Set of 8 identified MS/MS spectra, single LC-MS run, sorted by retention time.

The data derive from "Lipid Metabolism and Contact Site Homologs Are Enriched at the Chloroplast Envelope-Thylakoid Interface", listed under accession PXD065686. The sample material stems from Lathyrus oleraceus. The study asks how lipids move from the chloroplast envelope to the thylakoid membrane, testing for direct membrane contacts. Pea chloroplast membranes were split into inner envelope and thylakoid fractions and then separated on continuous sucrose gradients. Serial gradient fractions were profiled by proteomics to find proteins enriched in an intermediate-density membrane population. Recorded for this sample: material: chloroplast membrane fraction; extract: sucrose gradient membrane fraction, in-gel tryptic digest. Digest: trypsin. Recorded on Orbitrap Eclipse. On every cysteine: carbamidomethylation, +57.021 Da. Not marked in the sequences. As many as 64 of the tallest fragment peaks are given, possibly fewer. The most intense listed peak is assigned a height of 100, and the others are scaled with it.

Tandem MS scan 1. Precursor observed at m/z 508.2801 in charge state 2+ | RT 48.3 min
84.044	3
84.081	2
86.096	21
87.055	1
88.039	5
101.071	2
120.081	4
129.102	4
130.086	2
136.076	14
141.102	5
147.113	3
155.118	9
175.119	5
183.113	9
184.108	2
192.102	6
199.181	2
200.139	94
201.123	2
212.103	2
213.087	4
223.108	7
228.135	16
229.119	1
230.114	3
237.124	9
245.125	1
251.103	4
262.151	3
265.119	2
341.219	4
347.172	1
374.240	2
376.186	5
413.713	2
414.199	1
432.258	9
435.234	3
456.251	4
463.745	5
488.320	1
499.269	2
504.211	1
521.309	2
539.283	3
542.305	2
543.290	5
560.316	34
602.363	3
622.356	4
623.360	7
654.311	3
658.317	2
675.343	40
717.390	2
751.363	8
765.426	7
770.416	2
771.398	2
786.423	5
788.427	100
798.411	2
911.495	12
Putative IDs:
  NILDQGLSR [near certain, 99%]
Calculated mass: 1014.5458 Da | Mass error: -0.2 ppm | Backbone bonds with an ion: 6 of 8 | Protein match: phytol kinase (KIW84_064728, A0A9D4WB25) | Protein positions: 99-107 | Neutral mass: 1014.546 Da
Marked peaks:
84.044	3	Q-NH3 immonium
84.081	2	?
86.096	21	L/I immonium
87.055	1	a1
88.039	5	D immonium
101.071	2	Q immonium
120.081	4	?
129.102	4	?
130.086	2	?
136.076	14	?
141.102	5	?
147.113	3	?
155.118	9	?
175.119	5	y1
183.113	9	LS-H2O internal
184.108	2	?
192.102	6	?
199.181	2	?
200.139	94	a2
201.123	2	LS internal
212.103	2	?
213.087	4	?
223.108	7	?
228.135	16	b2
229.119	1	LD internal
230.114	3	?
237.124	9	?
245.125	1	y2-NH3
251.103	4	?
262.151	3	y2
265.119	2	?
341.219	4	b3
347.172	1	?
374.240	2	?
376.186	5	?
413.713	2	?
414.199	1	LDQG internal
432.258	9	y4
435.234	3	?
456.251	4	b4
463.745	5	?
488.320	1	?
499.269	2	?
504.211	1	?
521.309	2	?
539.283	3	?
542.305	2	y5-H2O
543.290	5	y5-NH3
560.316	34	y5
602.363	3	?
622.356	4	?
623.360	7	?
654.311	3	?
658.317	2	y6-NH3
675.343	40	y6
717.390	2	?
751.363	8	?
765.426	7	?
770.416	2	y7-H2O
771.398	2	y7-NH3
786.423	5	?
788.427	100	y7
798.411	2	?
911.495	12	?

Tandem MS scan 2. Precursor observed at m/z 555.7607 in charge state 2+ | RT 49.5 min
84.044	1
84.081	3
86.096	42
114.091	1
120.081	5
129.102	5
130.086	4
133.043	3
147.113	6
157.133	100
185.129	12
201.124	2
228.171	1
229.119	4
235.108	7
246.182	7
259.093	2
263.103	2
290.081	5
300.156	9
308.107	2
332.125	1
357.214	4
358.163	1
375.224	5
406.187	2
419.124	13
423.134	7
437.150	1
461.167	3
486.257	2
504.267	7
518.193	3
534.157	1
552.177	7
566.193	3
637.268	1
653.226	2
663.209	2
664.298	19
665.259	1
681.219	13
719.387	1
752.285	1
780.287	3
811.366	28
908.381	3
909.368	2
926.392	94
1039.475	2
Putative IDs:
  AIDFCEEVK [near certain, 99%]
Calculated mass: 1109.5063 Da | Mass error: +0.5 ppm | Backbone bonds with an ion: 8 of 8 | Protein match: L-ascorbate peroxidase (KIW84_073920, A0A9D4ZZP7) | Protein positions: 113-121 | Neutral mass: 1109.507 Da
Marked peaks:
84.044	1	E-H2O immonium
84.081	3	K-NH3 immonium
86.096	42	L/I immonium
114.091	1	?
120.081	5	F immonium
129.102	5	y1-H2O
130.086	4	y1-NH3
133.043	3	C(cam) immonium
147.113	6	y1
157.133	100	a2
185.129	12	b2
201.124	2	ID-CO internal
228.171	1	y2-H2O
229.119	4	ID internal
235.108	7	DF-CO internal
246.182	7	y2
259.093	2	EE internal
263.103	2	DF internal
290.081	5	CE internal
300.156	9	b3
308.107	2	FC internal
332.125	1	?
357.214	4	y3-H2O
358.163	1	EEV internal
375.224	5	y3
406.187	2	y6^2
419.124	13	CEE internal
423.134	7	DFC internal
437.150	1	FCE internal
461.167	3	?
486.257	2	y4-H2O
504.267	7	y4
518.193	3	CEEV internal
534.157	1	?
552.177	7	DFCE internal
566.193	3	FCEE internal
637.268	1	?
653.226	2	?
663.209	2	?
664.298	19	y5
665.259	1	?
681.219	13	?
719.387	1	?
752.285	1	?
780.287	3	?
811.366	28	y6
908.381	3	y7-H2O
909.368	2	y7-NH3
926.392	94	y7
1039.475	2	y8

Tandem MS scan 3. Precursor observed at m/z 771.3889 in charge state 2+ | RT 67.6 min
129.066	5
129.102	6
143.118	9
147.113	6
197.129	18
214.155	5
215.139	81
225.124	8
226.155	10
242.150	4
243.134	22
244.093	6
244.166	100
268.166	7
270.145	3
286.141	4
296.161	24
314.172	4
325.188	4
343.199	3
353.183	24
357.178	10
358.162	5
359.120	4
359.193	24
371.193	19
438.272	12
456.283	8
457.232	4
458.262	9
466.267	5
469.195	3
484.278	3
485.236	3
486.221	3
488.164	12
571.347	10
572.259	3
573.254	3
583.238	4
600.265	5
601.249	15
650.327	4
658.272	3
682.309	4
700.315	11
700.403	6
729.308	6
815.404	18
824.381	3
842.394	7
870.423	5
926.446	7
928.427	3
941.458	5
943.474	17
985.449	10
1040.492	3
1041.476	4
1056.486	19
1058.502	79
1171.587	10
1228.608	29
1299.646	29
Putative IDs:
  EIAGIDQDELVDPK [near certain, 99%]
Calculated mass: 1540.7621 Da | Mass error: +0.8 ppm | Backbone bonds with an ion: 11 of 13 | Protein match: AB hydrolase-1 domain-containing protein (KIW84_052192, A0A9D4WPN5) | Protein positions: 73-86 | Neutral mass: 1540.763 Da
Marked peaks:
129.066	5	AG internal
129.102	6	y1-H2O
143.118	9	?
147.113	6	y1
197.129	18	?
214.155	5	?
215.139	81	a2
225.124	8	b2-H2O
226.155	10	y2-H2O
242.150	4	IAG internal
243.134	22	b2
244.093	6	DQ internal
244.166	100	y2
268.166	7	?
270.145	3	?
286.141	4	GID internal
296.161	24	b3-H2O
314.172	4	b3
325.188	4	?
343.199	3	a4
353.183	24	b4-H2O
357.178	10	IDQ internal
358.162	5	DEL internal
359.120	4	DQD internal
359.193	24	y3
371.193	19	b4
438.272	12	?
456.283	8	a5
457.232	4	DELV internal
458.262	9	y4
466.267	5	b5-H2O
469.195	3	?
484.278	3	b5
485.236	3	?
486.221	3	QDEL internal
488.164	12	DQDE internal
571.347	10	y5
572.259	3	?
573.254	3	?
583.238	4	?
600.265	5	?
601.249	15	?
650.327	4	y12^2
658.272	3	?
682.309	4	?
700.315	11	?
700.403	6	?
729.308	6	?
815.404	18	?
824.381	3	b8-H2O
842.394	7	b8
870.423	5	?
926.446	7	y8-NH3
928.427	3	?
941.458	5	?
943.474	17	y8
985.449	10	?
1040.492	3	y9-H2O
1041.476	4	y9-NH3
1056.486	19	?
1058.502	79	y9
1171.587	10	y10
1228.608	29	y11
1299.646	29	y12

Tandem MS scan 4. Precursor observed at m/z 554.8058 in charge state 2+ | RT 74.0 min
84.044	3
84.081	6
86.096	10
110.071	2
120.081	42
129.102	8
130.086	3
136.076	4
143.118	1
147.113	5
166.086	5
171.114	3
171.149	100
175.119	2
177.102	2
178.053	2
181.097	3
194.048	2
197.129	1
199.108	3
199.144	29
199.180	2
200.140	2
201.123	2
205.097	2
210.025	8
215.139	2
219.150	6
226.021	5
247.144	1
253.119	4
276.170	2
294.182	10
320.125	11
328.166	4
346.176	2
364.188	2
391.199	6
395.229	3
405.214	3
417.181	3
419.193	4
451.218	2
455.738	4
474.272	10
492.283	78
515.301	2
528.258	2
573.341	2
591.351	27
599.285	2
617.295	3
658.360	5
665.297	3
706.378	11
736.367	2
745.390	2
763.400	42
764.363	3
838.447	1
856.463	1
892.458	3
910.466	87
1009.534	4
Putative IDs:
  VVFGDVPTFK [near certain, 99%]
Calculated mass: 1107.5964 Da | Mass error: +0.5 ppm | Backbone bonds with an ion: 9 of 9 | Protein match: Uncharacterized protein (KIW84_073526, A0A9D4ZVQ1) | Protein positions: 91-100 | Neutral mass: 1107.597 Da
Marked peaks:
84.044	3	?
84.081	6	K-NH3 immonium
86.096	10	?
110.071	2	?
120.081	42	F immonium
129.102	8	y1-H2O
130.086	3	y1-NH3
136.076	4	?
143.118	1	?
147.113	5	y1
166.086	5	?
171.114	3	PT-CO internal
171.149	100	a2
175.119	2	?
177.102	2	FG-CO internal
178.053	2	?
181.097	3	PT-H2O internal
194.048	2	?
197.129	1	VP internal
199.108	3	PT internal
199.144	29	b2
199.180	2	?
200.140	2	?
201.123	2	?
205.097	2	FG internal
210.025	8	?
215.139	2	?
219.150	6	VF-CO internal
226.021	5	?
247.144	1	VF internal
253.119	4	?
276.170	2	y2-H2O
294.182	10	y2
320.125	11	FGD internal
328.166	4	PTF-H2O internal
346.176	2	PTF internal
364.188	2	?
391.199	6	?
395.229	3	y3
405.214	3	?
417.181	3	?
419.193	4	VFGD internal
451.218	2	?
455.738	4	y8^2
474.272	10	y4-H2O
492.283	78	y4
515.301	2	?
528.258	2	?
573.341	2	y5-H2O
591.351	27	y5
599.285	2	?
617.295	3	?
658.360	5	?
665.297	3	?
706.378	11	y6
736.367	2	?
745.390	2	y7-H2O
763.400	42	y7
764.363	3	?
838.447	1	?
856.463	1	?
892.458	3	y8-H2O
910.466	87	y8
1009.534	4	y9

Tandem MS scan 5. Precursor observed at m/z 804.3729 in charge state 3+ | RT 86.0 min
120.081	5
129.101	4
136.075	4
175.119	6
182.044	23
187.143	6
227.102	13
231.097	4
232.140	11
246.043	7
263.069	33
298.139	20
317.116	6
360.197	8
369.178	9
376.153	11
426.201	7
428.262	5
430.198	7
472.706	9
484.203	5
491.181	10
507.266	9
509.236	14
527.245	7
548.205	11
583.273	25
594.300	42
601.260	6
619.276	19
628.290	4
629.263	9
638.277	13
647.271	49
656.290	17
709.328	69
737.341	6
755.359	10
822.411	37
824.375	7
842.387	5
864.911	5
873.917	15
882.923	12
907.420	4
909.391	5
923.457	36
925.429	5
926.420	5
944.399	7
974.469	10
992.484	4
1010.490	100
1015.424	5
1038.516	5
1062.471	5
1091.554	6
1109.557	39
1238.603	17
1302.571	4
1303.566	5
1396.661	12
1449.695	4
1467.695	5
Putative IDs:
  DM[+15.9949]LDGVPEAAGTEVSTIDSFQGR [near certain, 99%]
Calculated mass: 2410.0958 Da | Mass error: +0.4 ppm | Backbone bonds with an ion: 18 of 22 | Protein match: DNA-binding protein SMUBP-2 (KIW84_063217, A0A9D4WAK4) | Protein positions: 852-874 | Neutral mass: 2410.097 Da
Marked peaks:
120.081	5	F immonium
129.101	4	?
136.075	4	?
175.119	6	y1
182.044	23	?
187.143	6	?
227.102	13	PE internal
231.097	4	TE internal
232.140	11	y2
246.043	7	?
263.069	33	b2
298.139	20	PEA internal
317.116	6	?
360.197	8	y3
369.178	9	DGVP internal
376.153	11	b3
426.201	7	PEAAG internal
428.262	5	?
430.198	7	?
472.706	9	?
484.203	5	b5-CH4SO
491.181	10	b4
507.266	9	y4
509.236	14	?
527.245	7	PEAAGT internal
548.205	11	b5
583.273	25	b6-CH4SO
594.300	42	y5
601.260	6	?
619.276	19	a6
628.290	4	?
629.263	9	b6-H2O
638.277	13	?
647.271	49	b6
656.290	17	?
709.328	69	y6
737.341	6	?
755.359	10	?
822.411	37	y7
824.375	7	?
842.387	5	?
864.911	5	?
873.917	15	y17-H2O^2
882.923	12	y17^2
907.420	4	?
909.391	5	?
923.457	36	y8
925.429	5	?
926.420	5	?
944.399	7	b9
974.469	10	?
992.484	4	y9-H2O
1010.490	100	y9
1015.424	5	?
1038.516	5	?
1062.471	5	?
1091.554	6	y10-H2O
1109.557	39	y10
1238.603	17	y11
1302.571	4	?
1303.566	5	?
1396.661	12	y13
1449.695	4	y14-H2O
1467.695	5	y14

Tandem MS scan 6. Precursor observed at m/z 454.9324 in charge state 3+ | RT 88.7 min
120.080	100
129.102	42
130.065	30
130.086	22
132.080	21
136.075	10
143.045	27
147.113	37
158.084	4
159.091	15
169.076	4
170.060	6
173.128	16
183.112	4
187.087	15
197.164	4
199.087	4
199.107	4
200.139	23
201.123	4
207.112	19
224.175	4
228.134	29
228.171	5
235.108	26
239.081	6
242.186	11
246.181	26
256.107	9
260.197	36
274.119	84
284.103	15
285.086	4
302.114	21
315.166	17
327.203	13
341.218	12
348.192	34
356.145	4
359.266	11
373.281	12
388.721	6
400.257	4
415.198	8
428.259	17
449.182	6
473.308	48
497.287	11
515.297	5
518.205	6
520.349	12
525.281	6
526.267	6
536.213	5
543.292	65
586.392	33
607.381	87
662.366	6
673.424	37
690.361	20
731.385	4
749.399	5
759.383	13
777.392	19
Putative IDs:
  KLWDFSINLVK [near certain, 99%]
Calculated mass: 1361.7707 Da | Mass error: +3.4 ppm | Backbone bonds with an ion: 8 of 10 | Neutral mass: 1361.775 Da
Marked peaks:
120.080	100	F immonium
129.102	42	y1-H2O
130.065	30	?
130.086	22	y1-NH3
132.080	21	?
136.075	10	?
143.045	27	?
147.113	37	y1
158.084	4	?
159.091	15	W immonium
169.076	4	?
170.060	6	?
173.128	16	SI-CO internal
183.112	4	SI-H2O internal
187.087	15	?
197.164	4	?
199.087	4	?
199.107	4	?
200.139	23	IN-CO internal
201.123	4	SI internal
207.112	19	FS-CO internal
224.175	4	b2-H2O
228.134	29	IN internal
228.171	5	y2-H2O
235.108	26	FS internal
239.081	6	?
242.186	11	b2
246.181	26	y2
256.107	9	?
260.197	36	?
274.119	84	WD-CO internal
284.103	15	?
285.086	4	?
302.114	21	WD internal
315.166	17	SIN internal
327.203	13	NLV internal
341.218	12	INL internal
348.192	34	FSI internal
356.145	4	?
359.266	11	y3
373.281	12	?
388.721	6	?
400.257	4	?
415.198	8	LWD internal
428.259	17	?
449.182	6	WDF internal
473.308	48	y4
497.287	11	?
515.297	5	a4
518.205	6	?
520.349	12	?
525.281	6	b4-H2O
526.267	6	b4-NH3
536.213	5	WDFS internal
543.292	65	b4
586.392	33	y5
607.381	87	?
662.366	6	a5
673.424	37	y6
690.361	20	b5
731.385	4	?
749.399	5	a6
759.383	13	b6-H2O
777.392	19	b6

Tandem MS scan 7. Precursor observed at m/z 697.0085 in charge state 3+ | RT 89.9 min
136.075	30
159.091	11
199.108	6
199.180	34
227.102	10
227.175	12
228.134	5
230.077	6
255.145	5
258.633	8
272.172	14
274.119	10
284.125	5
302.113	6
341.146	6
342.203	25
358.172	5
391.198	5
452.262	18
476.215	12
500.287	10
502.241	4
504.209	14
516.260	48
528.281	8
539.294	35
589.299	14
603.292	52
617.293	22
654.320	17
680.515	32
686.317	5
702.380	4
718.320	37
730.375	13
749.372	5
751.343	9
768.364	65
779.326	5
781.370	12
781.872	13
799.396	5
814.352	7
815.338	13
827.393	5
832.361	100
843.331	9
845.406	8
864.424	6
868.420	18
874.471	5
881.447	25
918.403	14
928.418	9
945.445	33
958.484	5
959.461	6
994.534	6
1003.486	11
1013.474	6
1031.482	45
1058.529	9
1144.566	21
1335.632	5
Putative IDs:
  LIDWPEGGYLINDSPM[+15.9949]PR [near certain, 99%]
Calculated mass: 2087.9986 Da | Mass error: +2.4 ppm | Backbone bonds with an ion: 12 of 17 | Protein match: Long chain acyl-CoA synthetase 9 (KIW84_061175, A0A9D5A3T3) | Protein positions: 482-499 | Neutral mass: 2088.004 Da
Marked peaks:
136.075	30	Y immonium
159.091	11	W immonium
199.108	6	PE-CO internal
199.180	34	a2
227.102	10	PE internal
227.175	12	b2
228.134	5	IN internal
230.077	6	ND internal
255.145	5	y2-NH3
258.633	8	y4^2
272.172	14	y2
274.119	10	DW-CO internal
284.125	5	PEG internal
302.113	6	DW internal
341.146	6	PEGG internal
342.203	25	b3
358.172	5	?
391.198	5	GGYL internal
452.262	18	y4-CH4SO
476.215	12	?
500.287	10	a4
502.241	4	?
504.209	14	PEGGY internal
516.260	48	y4
528.281	8	b4
539.294	35	y5-CH4SO
589.299	14	?
603.292	52	y5
617.293	22	PEGGYL internal
654.320	17	y6-CH4SO
680.515	32	?
686.317	5	?
702.380	4	?
718.320	37	y6
730.375	13	?
749.372	5	y14-CH4SO^2
751.343	9	?
768.364	65	y7-CH4SO
779.326	5	?
781.370	12	y14^2
781.872	13	y14^2 13C
799.396	5	?
814.352	7	y7-H2O
815.338	13	y7-NH3
827.393	5	?
832.361	100	y7
843.331	9	?
845.406	8	?
864.424	6	?
868.420	18	b8
874.471	5	?
881.447	25	y8-CH4SO
918.403	14	?
928.418	9	y8-NH3
945.445	33	y8
958.484	5	?
959.461	6	?
994.534	6	y9-CH4SO
1003.486	11	a9
1013.474	6	b9-H2O
1031.482	45	b9
1058.529	9	y9
1144.566	21	b10
1335.632	5	y12

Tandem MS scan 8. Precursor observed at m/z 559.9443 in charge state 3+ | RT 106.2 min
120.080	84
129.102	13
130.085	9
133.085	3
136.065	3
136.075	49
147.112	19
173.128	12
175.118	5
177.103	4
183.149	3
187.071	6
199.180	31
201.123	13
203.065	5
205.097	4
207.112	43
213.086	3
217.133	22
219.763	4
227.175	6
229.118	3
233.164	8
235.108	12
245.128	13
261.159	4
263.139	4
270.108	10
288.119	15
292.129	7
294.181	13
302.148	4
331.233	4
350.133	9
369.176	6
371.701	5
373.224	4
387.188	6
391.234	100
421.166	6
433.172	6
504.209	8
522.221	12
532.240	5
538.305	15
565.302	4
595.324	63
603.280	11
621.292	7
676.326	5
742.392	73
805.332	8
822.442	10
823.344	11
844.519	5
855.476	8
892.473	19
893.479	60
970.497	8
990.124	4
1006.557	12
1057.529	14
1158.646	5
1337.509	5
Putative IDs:
  AYGETVSDIFGFPFK [near certain, 99%]
Calculated mass: 1676.8086 Da | Mass error: +1.5 ppm | Backbone bonds with an ion: 13 of 14 | Protein match: AtTam37 zinc finger domain-containing protein (KIW84_056790, A0A9D4WZA6) | Protein positions: 26-40 | Neutral mass: 1676.811 Da
Marked peaks:
120.080	84	F immonium
129.102	13	y1-H2O
130.085	9	y1-NH3
133.085	3	?
136.065	3	?
136.075	49	Y immonium
147.112	19	y1
173.128	12	TV-CO internal
175.118	5	?
177.103	4	FG-CO internal
183.149	3	?
187.071	6	GE internal
199.180	31	?
201.123	13	TV internal
203.065	5	SD internal
205.097	4	FG internal
207.112	43	a2
213.086	3	?
217.133	22	FP-CO internal
219.763	4	?
227.175	6	?
229.118	3	DI internal
233.164	8	IF-CO internal
235.108	12	b2
245.128	13	FP internal
261.159	4	IF internal
263.139	4	?
270.108	10	GET-H2O internal
288.119	15	GET internal
292.129	7	b3
294.181	13	y2
302.148	4	GFP internal
331.233	4	?
350.133	9	YGE internal
369.176	6	?
371.701	5	y6^2
373.224	4	y3-H2O
387.188	6	GETV internal
391.234	100	y3
421.166	6	b4
433.172	6	?
504.209	8	b5-H2O
522.221	12	b5
532.240	5	?
538.305	15	y4
565.302	4	?
595.324	63	y5
603.280	11	b6-H2O
621.292	7	b6
676.326	5	?
742.392	73	y6
805.332	8	b8-H2O
822.442	10	?
823.344	11	b8
844.519	5	?
855.476	8	y7
892.473	19	?
893.479	60	?
970.497	8	y8
990.124	4	?
1006.557	12	?
1057.529	14	y9
1158.646	5	?
1337.509	5	?